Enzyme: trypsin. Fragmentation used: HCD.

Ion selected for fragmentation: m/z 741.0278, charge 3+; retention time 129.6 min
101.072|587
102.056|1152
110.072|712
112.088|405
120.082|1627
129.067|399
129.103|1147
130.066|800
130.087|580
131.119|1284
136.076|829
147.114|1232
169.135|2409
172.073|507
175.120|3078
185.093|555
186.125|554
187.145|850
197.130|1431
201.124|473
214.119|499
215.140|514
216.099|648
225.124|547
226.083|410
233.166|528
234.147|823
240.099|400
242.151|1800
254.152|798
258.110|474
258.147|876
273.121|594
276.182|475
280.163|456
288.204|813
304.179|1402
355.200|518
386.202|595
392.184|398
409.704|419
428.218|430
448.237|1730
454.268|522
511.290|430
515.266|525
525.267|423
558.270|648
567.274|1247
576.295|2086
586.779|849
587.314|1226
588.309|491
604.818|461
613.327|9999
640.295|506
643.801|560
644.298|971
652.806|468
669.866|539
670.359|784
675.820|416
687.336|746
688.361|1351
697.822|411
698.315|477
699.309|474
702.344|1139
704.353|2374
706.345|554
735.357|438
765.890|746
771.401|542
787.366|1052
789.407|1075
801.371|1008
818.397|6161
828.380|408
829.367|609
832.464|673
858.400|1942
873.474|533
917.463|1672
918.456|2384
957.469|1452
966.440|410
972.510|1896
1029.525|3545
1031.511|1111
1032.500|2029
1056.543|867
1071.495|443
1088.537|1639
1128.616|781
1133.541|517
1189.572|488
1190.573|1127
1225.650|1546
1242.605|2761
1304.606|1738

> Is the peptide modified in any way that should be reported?
Yes, the following: carbamidomethylation on C16.

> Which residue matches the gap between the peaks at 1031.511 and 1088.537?
Gap: 57.026 | Match: glycine (G) | Residue mass: 57.021

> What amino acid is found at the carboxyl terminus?
That is arginine (R).

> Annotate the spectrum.
y1 = 175.12 | y2 = 288.20 | y3 = 448.24 | y4 = 576.30 | y5 = 704.35 | y6 = 818.40 | y6^2+ = 409.70 | y7 = 917.46 | y8 = 1031.51 | y9 = 1088.54 | y10 = 1189.57 | b2 = 304.18 | b4 = 587.31 | b5 = 688.36 | b6 = 789.41 | b7 = 918.46 | b8 = 1032.50 | b9 = 1133.54 | b9^2+ = 567.27 | b10 = 1190.57 | b11 = 1304.61 | b11^2+ = 652.81 | b12^2+ = 702.34 | y5-17 = 687.34 | y6-17 = 801.37 | y9-17 = 1071.50 | b5-18 = 670.36 | b6-18 = 771.40 | b6-18^2+ = 386.20 | b9-18^2+ = 558.27 | b10-18^2+ = 586.78 | b11-18^2+ = 643.80 | b11-17^2+ = 644.30 | a2 = 276.18 | p-17^3+ = 735.36 | int(GN) = 172.07 | int(NV-28) = 186.13 | int(NV) = 214.12 | int(NT) = 216.10 | int(NTG) = 273.12 | imm. Q = 101.07 | imm. E = 102.06 | imm. R-17 = 112.09 | imm. F = 120.08

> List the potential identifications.
RFPWTTENTGNVNQQC(+57.02)IR (high)